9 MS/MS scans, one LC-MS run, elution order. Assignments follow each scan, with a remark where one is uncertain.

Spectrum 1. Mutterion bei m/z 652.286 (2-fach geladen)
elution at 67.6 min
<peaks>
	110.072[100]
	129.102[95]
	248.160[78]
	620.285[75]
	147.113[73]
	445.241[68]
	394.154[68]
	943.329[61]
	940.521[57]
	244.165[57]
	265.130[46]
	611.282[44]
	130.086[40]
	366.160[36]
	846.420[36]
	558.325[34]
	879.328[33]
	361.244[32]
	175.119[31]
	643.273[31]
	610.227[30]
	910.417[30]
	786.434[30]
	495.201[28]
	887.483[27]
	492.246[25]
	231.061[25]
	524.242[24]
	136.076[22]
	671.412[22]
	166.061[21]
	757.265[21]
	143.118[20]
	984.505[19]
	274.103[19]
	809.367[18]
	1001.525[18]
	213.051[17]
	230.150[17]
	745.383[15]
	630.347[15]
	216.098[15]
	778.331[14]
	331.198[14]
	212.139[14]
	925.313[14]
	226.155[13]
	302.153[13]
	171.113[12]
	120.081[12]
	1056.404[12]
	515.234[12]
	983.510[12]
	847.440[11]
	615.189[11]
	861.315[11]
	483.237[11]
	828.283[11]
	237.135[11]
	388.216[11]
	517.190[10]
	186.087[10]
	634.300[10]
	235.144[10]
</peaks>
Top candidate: C(pyrocam)LHTDM(ox)ADITK
Estimated probability: 75%
Next best: none of these (prob. 25%)
Peak labels:
- y1, 147.113
- y2, 248.160
- y3, 361.244
- y7, 809.367
- y8, 910.417
- y9^2+, 524.242
- b3, 394.154
- b4, 495.201
- b5, 610.227
- b6, 757.265
- b8, 943.329
- b9, 1056.404
- y1-H2O, 129.102
- y1-NH3, 130.086
- y2-H2O, 230.150
- y6-CH4SO, 630.347
- y8-CH4SO, 846.420
- y9-CH4SO^2+, 492.246
- y9-H2O^2+, 515.234
- b8-CH4SO, 879.328
- b8-H2O, 925.313
- a3, 366.160
- precursor-CH4SO^2+, 620.285
- imm. H, 110.072

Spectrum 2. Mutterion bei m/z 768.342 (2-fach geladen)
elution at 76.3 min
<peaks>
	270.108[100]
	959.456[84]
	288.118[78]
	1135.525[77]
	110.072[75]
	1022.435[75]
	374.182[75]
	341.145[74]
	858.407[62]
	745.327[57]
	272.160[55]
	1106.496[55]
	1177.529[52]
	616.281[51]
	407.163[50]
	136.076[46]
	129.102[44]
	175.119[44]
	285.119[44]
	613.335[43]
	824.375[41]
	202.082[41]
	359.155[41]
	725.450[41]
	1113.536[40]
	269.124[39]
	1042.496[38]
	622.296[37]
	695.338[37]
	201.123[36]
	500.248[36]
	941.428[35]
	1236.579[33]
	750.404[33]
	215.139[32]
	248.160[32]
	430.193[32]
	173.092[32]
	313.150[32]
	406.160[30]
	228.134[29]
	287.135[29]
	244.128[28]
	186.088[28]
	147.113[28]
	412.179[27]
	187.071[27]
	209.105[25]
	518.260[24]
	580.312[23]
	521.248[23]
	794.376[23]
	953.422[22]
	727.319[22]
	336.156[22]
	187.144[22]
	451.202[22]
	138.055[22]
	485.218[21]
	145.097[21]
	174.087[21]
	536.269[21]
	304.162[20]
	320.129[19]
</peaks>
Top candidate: AN(deam)TAAM(ox)TLENQHAF
Estimated probability: 95%
Explained intensity: 43% | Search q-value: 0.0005
Peak labels:
- y3, 374.182
- y5, 616.281
- y6, 745.327
- y7, 858.407
- y8, 959.456
- y9, 1106.496
- y10, 1177.529
- b2, 187.071
- b3, 288.118
- b4, 359.155
- b5, 430.193
- y4-NH3, 485.218
- y6-H2O, 727.319
- y9-CH4SO, 1042.496
- y10-CH4SO, 1113.536
- b3-H2O, 270.108
- b4-H2O, 341.145
- b5-H2O, 412.179
- internal-TAA, 244.128
- internal-AM(ox)T, 320.129
- internal-NQHA, 451.202
- imm. H, 110.072

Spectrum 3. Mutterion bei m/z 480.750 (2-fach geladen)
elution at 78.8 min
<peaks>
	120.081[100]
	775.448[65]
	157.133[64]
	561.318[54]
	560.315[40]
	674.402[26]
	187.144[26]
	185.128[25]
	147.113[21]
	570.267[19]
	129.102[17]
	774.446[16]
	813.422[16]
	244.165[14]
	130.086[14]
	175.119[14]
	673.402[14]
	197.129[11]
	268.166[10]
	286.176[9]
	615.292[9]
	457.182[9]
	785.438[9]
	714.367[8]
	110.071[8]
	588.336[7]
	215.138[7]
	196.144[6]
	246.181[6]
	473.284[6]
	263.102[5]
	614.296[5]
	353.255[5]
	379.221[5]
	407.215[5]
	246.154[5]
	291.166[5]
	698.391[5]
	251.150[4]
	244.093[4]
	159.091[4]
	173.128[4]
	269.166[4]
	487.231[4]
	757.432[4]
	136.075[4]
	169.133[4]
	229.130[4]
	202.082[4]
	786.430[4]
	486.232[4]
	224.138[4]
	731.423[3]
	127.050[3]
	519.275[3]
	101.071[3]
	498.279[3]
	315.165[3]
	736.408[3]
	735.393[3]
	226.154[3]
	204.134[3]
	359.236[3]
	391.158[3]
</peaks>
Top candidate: FN(deam)GFHLPK
Estimated probability: 45%
Next best: none of these (prob. 55%)
Peak labels:
- y1, 147.113
- y2, 244.165
- y6, 698.391
- y7, 813.422
- y7^2+, 407.215
- b2, 263.102
- y1-H2O, 129.102
- y1-NH3, 130.086
- y2-H2O, 226.154
- internal-N(deam)GFH, 457.182
- imm. H, 110.071
- imm. F, 120.081

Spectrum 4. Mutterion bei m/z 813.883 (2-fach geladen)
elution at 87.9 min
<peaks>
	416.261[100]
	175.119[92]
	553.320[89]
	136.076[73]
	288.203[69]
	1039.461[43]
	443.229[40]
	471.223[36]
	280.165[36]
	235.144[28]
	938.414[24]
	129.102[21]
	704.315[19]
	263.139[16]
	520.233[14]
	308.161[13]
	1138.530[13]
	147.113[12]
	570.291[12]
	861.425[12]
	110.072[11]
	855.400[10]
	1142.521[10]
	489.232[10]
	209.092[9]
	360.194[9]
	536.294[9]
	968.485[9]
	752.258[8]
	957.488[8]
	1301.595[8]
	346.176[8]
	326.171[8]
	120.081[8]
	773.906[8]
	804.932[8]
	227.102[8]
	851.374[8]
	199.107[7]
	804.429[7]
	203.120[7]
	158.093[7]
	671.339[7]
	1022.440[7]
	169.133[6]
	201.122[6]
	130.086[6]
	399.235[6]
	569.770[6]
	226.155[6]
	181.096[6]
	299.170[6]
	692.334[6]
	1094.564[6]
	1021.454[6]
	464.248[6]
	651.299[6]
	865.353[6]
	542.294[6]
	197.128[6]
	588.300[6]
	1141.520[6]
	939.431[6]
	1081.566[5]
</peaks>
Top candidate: EPVYVTSFC(triox)HQLR
Estimated probability: 90%
Explained intensity: 74% | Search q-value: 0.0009
Peak labels:
- y1, 175.119
- y2, 288.203
- y3, 416.261
- y4, 553.320
- y5, 704.315
- y7, 938.414
- y8, 1039.461
- y8^2+, 520.233
- y9, 1138.530
- y9^2+, 569.770
- y10, 1301.595
- y10^2+, 651.299
- b2, 227.102
- b3, 326.171
- b4, 489.232
- b5, 588.300
- y1-NH3, 158.093
- y3-NH3, 399.235
- y4-NH3, 536.294
- y8-H2O, 1021.454
- y8-NH3, 1022.440
- b2-H2O, 209.092
- b3-H2O, 308.161
- b4-H2O, 471.223
- b5-H2O, 570.291
- b6-H2O, 671.339
- a2, 199.107
- internal-PV-CO, 169.133
- internal-PV, 197.128
- internal-VT, 201.122
- internal-VY-CO, 235.144
- internal-VY, 263.139
- internal-PVY, 360.194
- imm. H, 110.072
- imm. F, 120.081
- imm. Y, 136.076

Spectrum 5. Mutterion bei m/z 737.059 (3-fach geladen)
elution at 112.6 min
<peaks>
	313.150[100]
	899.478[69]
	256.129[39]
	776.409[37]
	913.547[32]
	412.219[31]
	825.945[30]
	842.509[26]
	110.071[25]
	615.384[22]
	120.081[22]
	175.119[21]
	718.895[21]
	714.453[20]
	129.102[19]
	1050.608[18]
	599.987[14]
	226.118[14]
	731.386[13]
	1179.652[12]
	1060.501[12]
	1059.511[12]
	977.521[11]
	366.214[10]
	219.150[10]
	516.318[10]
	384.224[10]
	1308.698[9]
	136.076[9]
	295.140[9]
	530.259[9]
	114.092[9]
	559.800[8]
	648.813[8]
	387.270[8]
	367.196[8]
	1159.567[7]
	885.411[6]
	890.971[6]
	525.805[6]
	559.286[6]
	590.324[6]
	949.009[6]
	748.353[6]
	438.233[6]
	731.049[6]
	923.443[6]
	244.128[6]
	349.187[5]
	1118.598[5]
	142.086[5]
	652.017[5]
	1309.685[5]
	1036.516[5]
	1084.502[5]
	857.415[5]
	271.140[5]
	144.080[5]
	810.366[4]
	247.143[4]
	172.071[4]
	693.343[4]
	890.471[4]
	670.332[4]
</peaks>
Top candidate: (fo)-INGVFVDKEEHAQVVELVR
Estimated probability: 85%
Next best: none of these (prob. 15%)
Explained intensity: 80% | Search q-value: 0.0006
Peak labels:
- y1, 175.119
- y3, 387.270
- y4, 516.318
- y5, 615.384
- y6, 714.453
- y7, 842.509
- y8, 913.547
- y9, 1050.608
- y9^2+, 525.805
- y10, 1179.652
- y10^2+, 590.324
- y11, 1308.698
- y12^2+, 718.895
- y13^2+, 776.409
- y14^2+, 825.945
- y15^2+, 899.478
- y16^2+, 949.009
- y17^2+, 977.521
- y17^3+, 652.017
- b1, 142.086
- b2, 256.129
- b3, 313.150
- b4, 412.219
- b5, 559.286
- b10, 1159.567
- b11^2+, 648.813
- b13^2+, 748.353
- y15-H2O^2+, 890.471
- y15-NH3^2+, 890.971
- b3-H2O, 295.140
- a1, 114.092
- a4, 384.224
- precursor-H2O^3+, 731.049
- precursor-NH3^3+, 731.386
- internal-NG, 172.071
- internal-VF-CO, 219.150
- internal-DK, 244.128
- internal-VF, 247.143
- internal-NGV, 271.140
- imm. H, 110.071
- imm. F, 120.081

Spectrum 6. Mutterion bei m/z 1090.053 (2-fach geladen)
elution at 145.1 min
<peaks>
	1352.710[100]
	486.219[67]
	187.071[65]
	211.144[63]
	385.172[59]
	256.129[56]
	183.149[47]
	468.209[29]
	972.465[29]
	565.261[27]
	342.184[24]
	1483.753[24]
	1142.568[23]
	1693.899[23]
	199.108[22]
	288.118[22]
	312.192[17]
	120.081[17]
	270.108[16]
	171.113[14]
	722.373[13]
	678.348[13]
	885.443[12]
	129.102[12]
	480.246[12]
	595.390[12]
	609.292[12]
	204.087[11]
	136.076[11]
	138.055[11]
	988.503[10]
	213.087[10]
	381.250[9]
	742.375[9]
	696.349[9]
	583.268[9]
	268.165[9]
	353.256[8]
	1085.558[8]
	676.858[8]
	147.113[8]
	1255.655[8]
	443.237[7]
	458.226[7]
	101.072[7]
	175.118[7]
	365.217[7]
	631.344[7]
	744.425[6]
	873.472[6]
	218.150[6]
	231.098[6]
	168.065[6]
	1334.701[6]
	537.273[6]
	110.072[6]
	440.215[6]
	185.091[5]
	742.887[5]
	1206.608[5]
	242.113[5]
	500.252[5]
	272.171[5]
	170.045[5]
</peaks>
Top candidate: (fo)-GIGETPIMPLGISYIEDFAK
Estimated probability: 90%
Explained intensity: 87% | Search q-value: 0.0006
Peak labels:
- y1, 147.113
- y2, 218.150
- y3, 365.217
- y4, 480.246
- y5, 609.292
- y6, 722.373
- y7, 885.443
- y8, 972.465
- y9, 1085.558
- y10, 1142.568
- y11, 1255.655
- y12, 1352.710
- y12^2+, 676.858
- y13, 1483.753
- y13^2+, 742.375
- y15, 1693.899
- b2, 199.108
- b3, 256.129
- b4, 385.172
- b5, 486.219
- b6, 583.268
- b7, 696.349
- y1-H2O, 129.102
- y12-H2O, 1334.701
- b5-H2O, 468.209
- b6-H2O, 565.261
- b7-H2O, 678.348
- a2, 171.113
- a5, 458.226
- internal-PI-CO, 183.149
- internal-GE, 187.071
- internal-PI, 211.144
- internal-ET-H2O, 213.087
- internal-ET, 231.098
- internal-PLG, 268.165
- internal-GET-H2O, 270.108
- internal-GET, 288.118
- internal-TPI, 312.192
- internal-PIM, 342.184
- internal-PLGI, 381.250
- internal-PLGISY, 631.344
- imm. F, 120.081
- imm. Y, 136.076

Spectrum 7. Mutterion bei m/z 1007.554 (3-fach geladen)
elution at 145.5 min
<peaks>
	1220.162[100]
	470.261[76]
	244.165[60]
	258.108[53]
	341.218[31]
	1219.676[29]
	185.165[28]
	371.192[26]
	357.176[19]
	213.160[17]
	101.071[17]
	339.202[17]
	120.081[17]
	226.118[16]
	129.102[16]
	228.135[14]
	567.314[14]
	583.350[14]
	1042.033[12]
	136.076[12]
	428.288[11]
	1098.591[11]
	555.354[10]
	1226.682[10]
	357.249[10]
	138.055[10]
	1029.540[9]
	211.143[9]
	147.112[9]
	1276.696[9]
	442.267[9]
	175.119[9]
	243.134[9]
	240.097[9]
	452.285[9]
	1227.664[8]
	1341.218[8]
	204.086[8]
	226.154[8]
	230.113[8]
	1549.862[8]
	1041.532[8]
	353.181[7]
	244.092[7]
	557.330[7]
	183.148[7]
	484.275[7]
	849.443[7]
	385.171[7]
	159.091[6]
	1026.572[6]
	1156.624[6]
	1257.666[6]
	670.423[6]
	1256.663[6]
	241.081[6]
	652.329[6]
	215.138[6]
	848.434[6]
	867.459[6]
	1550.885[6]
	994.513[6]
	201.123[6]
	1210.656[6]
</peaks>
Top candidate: IVQEIPQLLDAAASPLIAEQEVLEALPK + a sodium ion in place of a proton (+21.982 Da) (site open)
Estimated probability: 40%
Next best: none of these (prob. 60%)
Peak labels:
- y1, 147.112
- y2, 244.165
- y3, 357.249
- y4, 428.288
- y5, 557.330
- y6, 670.423
- y9, 1026.572
- y11, 1226.682
- y14, 1549.862
- y23^2+, 1219.676
- b2, 213.160
- b3, 341.218
- b4, 470.261
- b5, 583.350
- y1-H2O, 129.102
- y2-H2O, 226.154
- y20-NH3^2+, 1042.033
- y21-NH3^2+, 1098.591
- y23-H2O^2+, 1210.656
- a2, 185.165
- a4, 442.267
- internal-AAS, 230.113
- internal-IPQ, 339.202
- internal-QEI-H2O, 353.181
- internal-VQE, 357.176
- internal-QEI, 371.192
- internal-IPQL, 452.285
- imm. Q, 101.071

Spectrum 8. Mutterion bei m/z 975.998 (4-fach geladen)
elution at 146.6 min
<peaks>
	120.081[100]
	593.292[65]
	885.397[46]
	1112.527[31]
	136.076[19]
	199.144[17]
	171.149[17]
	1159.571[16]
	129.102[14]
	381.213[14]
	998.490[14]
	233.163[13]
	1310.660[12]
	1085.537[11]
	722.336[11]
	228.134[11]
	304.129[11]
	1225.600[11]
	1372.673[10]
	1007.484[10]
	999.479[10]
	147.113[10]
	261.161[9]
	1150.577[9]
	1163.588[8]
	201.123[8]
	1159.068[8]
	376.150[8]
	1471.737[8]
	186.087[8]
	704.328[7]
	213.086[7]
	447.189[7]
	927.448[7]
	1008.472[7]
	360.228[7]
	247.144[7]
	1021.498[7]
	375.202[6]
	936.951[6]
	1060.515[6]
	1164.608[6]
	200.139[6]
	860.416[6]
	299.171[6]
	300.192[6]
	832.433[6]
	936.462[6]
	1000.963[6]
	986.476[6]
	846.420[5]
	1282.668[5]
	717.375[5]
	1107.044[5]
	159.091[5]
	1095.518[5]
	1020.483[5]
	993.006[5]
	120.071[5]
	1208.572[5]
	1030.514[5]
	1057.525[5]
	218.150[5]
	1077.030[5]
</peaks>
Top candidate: VVTW(ox)TEQFPYAHPLWLGQFIVFLNIYEPDYAK
Estimated probability: 70%
Next best: none of these (prob. 30%)
Peak labels:
- y1, 147.113
- y2, 218.150
- y3, 381.213
- y5, 593.292
- y6, 722.336
- y7, 885.397
- y8, 998.490
- y9, 1112.527
- y10, 1225.600
- y11, 1372.673
- y12, 1471.737
- b2, 199.144
- b3, 300.192
- b7, 860.416
- b8, 1007.484
- b15^2+, 936.462
- b16^2+, 993.006
- b17^2+, 1021.498
- b18^2+, 1085.537
- b19^2+, 1159.068
- y1-H2O, 129.102
- y2-H2O, 200.139
- y2-NH3, 201.123
- y6-H2O, 704.328
- y10-NH3, 1208.572
- b15-H2O^2+, 927.448
- b18-NH3^2+, 1077.030
- b19-NH3^2+, 1150.577
- a2, 171.149
- internal-GQ, 186.087
- internal-PD, 213.086
- internal-LN, 228.134
- internal-FI-CO, 233.163
- internal-VF, 247.144
- internal-FI, 261.161
- internal-LGQ, 299.171
- internal-TW(ox), 304.129
- internal-FIV, 360.228
- internal-FLN, 375.202
- internal-PDY, 376.150
- internal-PDYA, 447.189
- imm. F, 120.081
- imm. Y, 136.076
- imm. W, 159.091
- b19^2+ 13C, 1159.571

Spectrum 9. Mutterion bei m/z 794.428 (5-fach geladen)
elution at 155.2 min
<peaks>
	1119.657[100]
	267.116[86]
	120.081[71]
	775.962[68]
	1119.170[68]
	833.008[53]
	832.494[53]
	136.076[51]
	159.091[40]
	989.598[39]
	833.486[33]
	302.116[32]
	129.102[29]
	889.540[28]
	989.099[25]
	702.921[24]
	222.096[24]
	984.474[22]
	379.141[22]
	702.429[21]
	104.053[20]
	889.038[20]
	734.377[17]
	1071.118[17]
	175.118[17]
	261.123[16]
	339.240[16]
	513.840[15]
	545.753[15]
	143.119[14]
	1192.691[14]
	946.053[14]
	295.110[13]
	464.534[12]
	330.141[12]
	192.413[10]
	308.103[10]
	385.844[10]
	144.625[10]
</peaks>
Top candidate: MYPLKPTWWFC(cam)AFPYSLLIFVYDEVRKLIIR via the M+3 peak
Estimated probability: 90%
Explained intensity: 61%
Peak labels:
- y1, 175.118
- y8^2+, 513.840
- y11^2+, 702.429
- y12^2+, 775.962
- y13^2+, 832.494
- y14^2+, 889.038
- y16^2+, 989.099
- y18^2+, 1119.170
- y19^2+, 1192.691
- b2, 295.110
- a2, 267.116
- internal-YP, 261.123
- internal-FC(cam), 308.103
- internal-PLK, 339.240
- internal-FC(cam)A, 379.141
- imm. M, 104.053
- imm. F, 120.081
- imm. Y, 136.076
- imm. W, 159.091
- y14^2+ 13C, 889.540
- y16^2+ 13C, 989.598

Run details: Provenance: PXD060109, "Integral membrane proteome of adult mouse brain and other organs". Taxonomy: Mus musculus. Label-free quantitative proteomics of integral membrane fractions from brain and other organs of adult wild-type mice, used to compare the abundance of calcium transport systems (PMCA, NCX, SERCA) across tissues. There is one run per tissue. The proteins had been digested by trypsin.